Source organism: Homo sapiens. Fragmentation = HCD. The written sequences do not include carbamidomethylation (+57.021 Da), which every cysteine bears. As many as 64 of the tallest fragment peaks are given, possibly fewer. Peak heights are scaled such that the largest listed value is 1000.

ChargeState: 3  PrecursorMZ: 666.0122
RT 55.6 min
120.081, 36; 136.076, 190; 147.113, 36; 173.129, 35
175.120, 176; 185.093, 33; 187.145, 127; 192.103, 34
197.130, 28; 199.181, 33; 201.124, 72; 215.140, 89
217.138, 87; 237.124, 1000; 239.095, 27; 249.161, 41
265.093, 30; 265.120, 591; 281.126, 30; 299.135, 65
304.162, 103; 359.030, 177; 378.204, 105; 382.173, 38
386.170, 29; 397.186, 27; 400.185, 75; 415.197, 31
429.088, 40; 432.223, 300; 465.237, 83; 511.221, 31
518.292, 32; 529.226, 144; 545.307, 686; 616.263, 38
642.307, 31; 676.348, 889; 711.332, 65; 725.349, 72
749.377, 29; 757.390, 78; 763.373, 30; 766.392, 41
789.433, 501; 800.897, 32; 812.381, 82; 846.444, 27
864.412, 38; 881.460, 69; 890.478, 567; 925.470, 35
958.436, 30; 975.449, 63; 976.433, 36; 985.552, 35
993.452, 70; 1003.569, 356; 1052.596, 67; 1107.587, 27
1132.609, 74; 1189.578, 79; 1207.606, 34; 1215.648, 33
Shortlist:
#1 TYISPSNTELTLMIQER | almost certain, 99%
Formula: C86H142N22O30S
Mass error: +8.2 ppm
Order taken from the database: T1-Y2, P5-N7
Labelled peaks: {"136.076": "imm(Y)", "173.129": "internal-IS-28", "175.120": "y1", "185.093": "internal-SP", "187.145": "internal-LT-28", "197.130": "internal-LT-18", "201.124": "internal-IS", "215.140": "internal-LT", "237.124": "a2", "265.120": "b2", "281.126": "internal-PSN-18", "299.135": "internal-PSN", "304.162": "y2", "378.204": "b3", "386.170": "internal-SPSN", "400.185": "internal-PSNT", "415.197": "y3-17", "432.223": "y3", "465.237": "b4", "529.226": "internal-PSNTE", "545.307": "y4", "676.348": "y5", "757.390": "y13-18^2+", "763.373": "b7", "766.392": "y13^2+", "789.433": "y6", "800.897": "y14-18^2+", "864.412": "b8", "890.478": "y7", "975.449": "b9-18", "976.433": "b9-17", "985.552": "y8-18", "993.452": "b9", "1003.569": "y8", "1132.609": "y9", "1189.578": "b11-18", "1207.606": "b11", "1215.648": "y10-18"}